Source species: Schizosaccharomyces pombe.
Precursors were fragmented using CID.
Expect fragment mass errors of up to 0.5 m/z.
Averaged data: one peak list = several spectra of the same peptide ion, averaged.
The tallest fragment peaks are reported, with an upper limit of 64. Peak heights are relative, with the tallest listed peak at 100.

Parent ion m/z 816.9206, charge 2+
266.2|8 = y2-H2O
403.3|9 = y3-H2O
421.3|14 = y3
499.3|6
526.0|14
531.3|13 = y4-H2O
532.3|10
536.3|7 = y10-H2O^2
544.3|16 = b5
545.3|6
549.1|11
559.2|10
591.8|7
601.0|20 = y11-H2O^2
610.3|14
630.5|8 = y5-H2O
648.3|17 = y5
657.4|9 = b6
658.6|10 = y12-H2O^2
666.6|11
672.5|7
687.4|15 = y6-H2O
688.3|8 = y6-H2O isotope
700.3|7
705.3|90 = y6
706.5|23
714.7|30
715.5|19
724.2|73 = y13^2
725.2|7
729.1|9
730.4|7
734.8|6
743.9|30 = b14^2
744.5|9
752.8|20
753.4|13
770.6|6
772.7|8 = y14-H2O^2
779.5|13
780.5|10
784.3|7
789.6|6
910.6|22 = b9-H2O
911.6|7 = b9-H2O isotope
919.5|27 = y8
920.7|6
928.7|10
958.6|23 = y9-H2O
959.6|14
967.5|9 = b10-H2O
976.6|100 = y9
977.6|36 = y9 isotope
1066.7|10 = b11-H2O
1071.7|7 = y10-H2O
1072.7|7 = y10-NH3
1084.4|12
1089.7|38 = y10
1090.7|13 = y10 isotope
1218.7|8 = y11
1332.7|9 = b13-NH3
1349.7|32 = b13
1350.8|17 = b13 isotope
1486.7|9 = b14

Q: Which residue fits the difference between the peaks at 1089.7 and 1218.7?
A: Between the peaks lies a gap of 129.0, matching glutamate (E), for which the residue mass is 129.0.

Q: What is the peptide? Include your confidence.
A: ADIDELGTLGVQHHK
Est. probability: 0.99
Next best: -

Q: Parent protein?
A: NAD/NADP-dependent indole-3-acetaldehyde reductase (SPAC19G12.09, O13848), residues 261 to 275.

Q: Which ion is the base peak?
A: m/z 976.6 corresponds to y9, i.e. the last 9 residues (GTLGVQHHK), charge 1+.

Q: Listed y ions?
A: y3, y5, y6, y8, y9, y10, y11 and y13.

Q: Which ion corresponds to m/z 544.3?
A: It is b5 at m/z 544.3: the first 5 residues (ADIDE), charge 1+.